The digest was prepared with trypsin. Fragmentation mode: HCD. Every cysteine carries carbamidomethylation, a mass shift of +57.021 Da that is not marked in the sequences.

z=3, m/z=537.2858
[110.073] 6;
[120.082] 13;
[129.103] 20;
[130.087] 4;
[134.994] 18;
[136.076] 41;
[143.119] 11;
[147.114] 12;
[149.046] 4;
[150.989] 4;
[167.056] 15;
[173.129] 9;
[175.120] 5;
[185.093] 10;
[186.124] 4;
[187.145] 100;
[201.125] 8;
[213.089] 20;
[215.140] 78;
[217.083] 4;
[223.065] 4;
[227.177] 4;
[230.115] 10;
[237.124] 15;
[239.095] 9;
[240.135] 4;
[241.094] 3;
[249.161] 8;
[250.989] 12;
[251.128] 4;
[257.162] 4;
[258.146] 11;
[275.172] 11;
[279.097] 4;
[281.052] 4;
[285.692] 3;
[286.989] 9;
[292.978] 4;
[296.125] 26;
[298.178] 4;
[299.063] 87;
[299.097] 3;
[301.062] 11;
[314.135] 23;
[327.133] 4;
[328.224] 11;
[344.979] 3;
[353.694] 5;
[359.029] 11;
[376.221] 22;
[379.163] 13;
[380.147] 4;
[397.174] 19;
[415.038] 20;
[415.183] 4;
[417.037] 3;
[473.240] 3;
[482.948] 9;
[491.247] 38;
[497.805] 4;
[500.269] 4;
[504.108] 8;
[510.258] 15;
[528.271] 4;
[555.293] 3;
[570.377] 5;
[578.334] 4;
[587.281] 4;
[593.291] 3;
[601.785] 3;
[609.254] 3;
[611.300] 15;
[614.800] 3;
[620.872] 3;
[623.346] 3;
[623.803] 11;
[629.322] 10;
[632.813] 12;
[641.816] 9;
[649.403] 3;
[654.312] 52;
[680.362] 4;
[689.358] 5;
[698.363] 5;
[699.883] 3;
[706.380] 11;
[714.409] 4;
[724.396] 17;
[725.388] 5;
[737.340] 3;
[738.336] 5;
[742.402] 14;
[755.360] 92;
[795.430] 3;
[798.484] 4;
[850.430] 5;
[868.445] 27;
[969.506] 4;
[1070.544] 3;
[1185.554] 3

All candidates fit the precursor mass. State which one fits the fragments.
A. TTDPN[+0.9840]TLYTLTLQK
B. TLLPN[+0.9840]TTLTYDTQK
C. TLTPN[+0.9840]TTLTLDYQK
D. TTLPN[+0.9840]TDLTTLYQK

TLLPN[+0.9840]TTLTYDTQK, listed as B.

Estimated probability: 0.99
Explained peaks: y1 147.114 | y2 275.172 | y3 376.221 | y4 491.247 | y5 654.312 | y6 755.360 | y7 868.445 | y8 969.506 | y9 1070.544 | y10 1185.554 | y10^2+ 593.291 | y11^2+ 641.816 | y12^2+ 698.363 | b2 215.140 | b3 328.224 | b7 742.402 | y1-H2O 129.103 | y1-NH3 130.087 | y2-H2O 257.162 | y2-NH3 258.146 | y4-H2O 473.240 | y4-H2O^2+ 237.124 | y6-H2O 737.340 | y6-NH3 738.336 | y7-H2O 850.430 | y11-H2O^2+ 632.813 | y12-H2O^2+ 689.358 | b6-H2O 623.346 | b7-H2O 724.396 | a2 187.145 | a7 714.409 | int. PN[+0.9840]-CO 185.093 | int. PN[+0.9840] 213.089 | int. N[+0.9840]T 217.083 | int. LL 227.177 | int. TQ 230.115 | int. YD 279.097 | int. PN[+0.9840]T-H2O 296.125 | int. PN[+0.9840]T 314.135 | int. TYD 380.147 | int. PN[+0.9840]TT 415.183 | int. PN[+0.9840]TTL 528.271 | int. PN[+0.9840]TTLT 629.322 | immonium Y 136.076